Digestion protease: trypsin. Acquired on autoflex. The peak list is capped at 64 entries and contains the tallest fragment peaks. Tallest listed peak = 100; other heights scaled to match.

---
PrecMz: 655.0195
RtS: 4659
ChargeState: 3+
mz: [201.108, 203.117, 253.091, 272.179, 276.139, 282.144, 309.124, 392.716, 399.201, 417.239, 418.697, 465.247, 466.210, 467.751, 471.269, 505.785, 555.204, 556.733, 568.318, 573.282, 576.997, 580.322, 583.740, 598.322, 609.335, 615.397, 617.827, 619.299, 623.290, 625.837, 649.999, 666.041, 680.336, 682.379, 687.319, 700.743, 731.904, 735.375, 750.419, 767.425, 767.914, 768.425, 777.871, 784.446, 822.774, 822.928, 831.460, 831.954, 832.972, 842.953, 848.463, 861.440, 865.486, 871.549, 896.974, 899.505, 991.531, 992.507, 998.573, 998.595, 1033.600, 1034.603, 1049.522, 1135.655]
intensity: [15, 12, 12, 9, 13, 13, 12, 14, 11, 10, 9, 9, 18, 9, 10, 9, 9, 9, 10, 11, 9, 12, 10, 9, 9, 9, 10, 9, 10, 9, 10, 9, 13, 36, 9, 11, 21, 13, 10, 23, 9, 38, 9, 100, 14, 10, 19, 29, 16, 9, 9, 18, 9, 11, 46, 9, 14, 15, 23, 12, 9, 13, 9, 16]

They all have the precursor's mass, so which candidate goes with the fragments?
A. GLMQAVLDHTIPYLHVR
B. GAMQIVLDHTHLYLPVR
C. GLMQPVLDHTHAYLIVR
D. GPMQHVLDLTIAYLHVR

Option A: GLMQAVLDHTIPYLHVR.

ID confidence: near certain
Fragment annotation:
465.25: int(VLDH)
568.32: y9++
598.32: y15+++
625.84: y10++
682.38: y11++
731.90: y12++
767.43: y13++
767.91: b14-H2O++
784.45: y6
831.46: y14++
896.97: y15++
998.57: y8
1049.52: b10-NH3
1135.66: y9